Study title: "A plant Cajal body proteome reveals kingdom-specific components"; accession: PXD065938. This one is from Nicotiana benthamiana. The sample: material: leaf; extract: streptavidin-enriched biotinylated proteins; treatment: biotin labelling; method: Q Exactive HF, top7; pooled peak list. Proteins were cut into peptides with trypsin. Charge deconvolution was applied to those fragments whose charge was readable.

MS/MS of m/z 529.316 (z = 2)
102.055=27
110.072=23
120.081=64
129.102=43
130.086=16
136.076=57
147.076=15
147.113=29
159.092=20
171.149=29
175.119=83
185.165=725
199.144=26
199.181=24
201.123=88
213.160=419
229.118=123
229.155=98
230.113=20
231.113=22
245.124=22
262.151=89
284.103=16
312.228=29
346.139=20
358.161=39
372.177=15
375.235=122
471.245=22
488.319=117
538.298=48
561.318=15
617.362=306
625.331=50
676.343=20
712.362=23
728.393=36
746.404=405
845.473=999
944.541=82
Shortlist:
- LVVEEIISR (prob. 99%)
Formula: C47H84N12O15
Backbone bonds with an ion: 8 of 8
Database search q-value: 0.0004
Stretches of unproven order: none
Assignments: 175.12 = y1+, 262.15 = y2+, 375.24 = y3+, 488.32 = y4+, 617.36 = y5+, 746.40 = y6+, 845.47 = y7+, 944.54 = y8+, 213.16 = b2+, 312.23 = b3+, 245.12 = y2-NH3+, 728.39 = y6-H2O+, 185.17 = a2+, 171.15 = internal VV-CO, 199.14 = internal VV, 201.12 = internal IS, 229.12 = internal VE, 358.16 = internal VEE, 372.18 = internal EEI, 471.25 = internal VEEI, 102.06 = imm. E